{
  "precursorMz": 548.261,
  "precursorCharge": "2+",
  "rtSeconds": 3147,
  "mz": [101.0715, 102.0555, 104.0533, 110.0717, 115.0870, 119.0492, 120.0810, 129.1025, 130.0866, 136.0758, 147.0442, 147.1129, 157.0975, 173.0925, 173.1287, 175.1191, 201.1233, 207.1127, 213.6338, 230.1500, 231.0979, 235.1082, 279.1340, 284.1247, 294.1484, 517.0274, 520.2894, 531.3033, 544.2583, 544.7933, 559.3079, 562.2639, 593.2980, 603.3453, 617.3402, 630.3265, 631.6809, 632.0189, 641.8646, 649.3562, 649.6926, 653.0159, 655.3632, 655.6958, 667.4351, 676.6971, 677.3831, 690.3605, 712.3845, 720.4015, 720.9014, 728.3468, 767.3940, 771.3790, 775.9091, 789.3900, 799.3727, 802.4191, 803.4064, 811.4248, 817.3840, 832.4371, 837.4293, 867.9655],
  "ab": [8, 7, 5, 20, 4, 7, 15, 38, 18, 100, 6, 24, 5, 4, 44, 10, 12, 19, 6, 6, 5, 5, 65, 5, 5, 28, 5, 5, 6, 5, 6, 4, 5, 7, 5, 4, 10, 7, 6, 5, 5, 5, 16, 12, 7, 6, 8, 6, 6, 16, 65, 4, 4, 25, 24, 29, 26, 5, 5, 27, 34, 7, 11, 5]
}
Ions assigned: [(279.1340, "y2 +PY"), (690.3605, "y6"), (837.4293, "y7 +F"), (562.2639, "b4"), (817.3840, "b7 +PSA"), (544.2583, "b4-H2O"), (728.3468, "b6-H2O"), (799.3727, "b7-H2O"), (102.0555, "a1"), (231.0979, "a2"), (789.3900, "a7"), (120.0810, "immonium F"), (136.0758, "immonium Y")]
Possible identities:
1. EEFRPSAPY	very high
Theoretical neutral mass: 1094.5033 Da
Share of listed intensity explained: 34%
Bond coverage: 4 of 8
From protein: 4-aminobutyrate aminotransferase, mitochondrial (Abat, P61922)
Residues: 368-376
Precursor neutral mass: 1094.507 Da
Stretches of unproven order: P5-A7, P8-Y9

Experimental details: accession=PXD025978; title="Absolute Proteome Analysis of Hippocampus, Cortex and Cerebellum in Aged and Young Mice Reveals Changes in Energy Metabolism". The sample was obtained from Mus musculus. Experimental condition: strain: C57BL/10J; extract: SDS lysate, MED FASP LysC and trypsin digest. Protein digestion was performed with trypsin. MS/MS on Q Exactive HF, fragmentation by HCD.